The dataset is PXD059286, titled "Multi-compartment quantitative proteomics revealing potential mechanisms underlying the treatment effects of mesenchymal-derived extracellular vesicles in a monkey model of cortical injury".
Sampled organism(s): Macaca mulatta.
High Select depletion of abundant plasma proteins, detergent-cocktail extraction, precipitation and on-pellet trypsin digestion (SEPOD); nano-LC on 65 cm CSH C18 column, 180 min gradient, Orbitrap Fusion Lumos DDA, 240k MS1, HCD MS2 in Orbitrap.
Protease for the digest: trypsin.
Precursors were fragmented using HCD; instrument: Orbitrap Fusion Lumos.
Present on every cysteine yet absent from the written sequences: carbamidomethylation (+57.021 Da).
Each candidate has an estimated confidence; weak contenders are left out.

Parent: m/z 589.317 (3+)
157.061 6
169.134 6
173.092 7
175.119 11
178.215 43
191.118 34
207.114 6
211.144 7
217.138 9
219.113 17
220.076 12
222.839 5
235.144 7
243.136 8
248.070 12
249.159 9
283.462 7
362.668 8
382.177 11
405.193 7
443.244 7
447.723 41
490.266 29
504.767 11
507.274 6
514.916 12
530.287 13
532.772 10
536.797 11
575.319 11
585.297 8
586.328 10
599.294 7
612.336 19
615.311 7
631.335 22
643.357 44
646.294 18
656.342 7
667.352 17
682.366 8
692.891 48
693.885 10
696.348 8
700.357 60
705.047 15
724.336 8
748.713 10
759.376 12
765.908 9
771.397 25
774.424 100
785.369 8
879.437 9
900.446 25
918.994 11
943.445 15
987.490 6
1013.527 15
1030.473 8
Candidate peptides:
- AFYVNVLNEEQRKR (90%)
Chemical formula: C78H124N24O23; Calculated mass: 1764.9271 Da; Bond coverage: 6 of 13; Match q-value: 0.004
Ion assignments: {"175.119": "y1", "191.118": "a2", "219.113": "b2", "382.177": "b3", "536.797": "y8 2+", "586.328": "y9 2+", "643.357": "y10 2+", "692.891": "y11 2+", "765.908": "y12-NH3 2+", "774.424": "y12 2+"}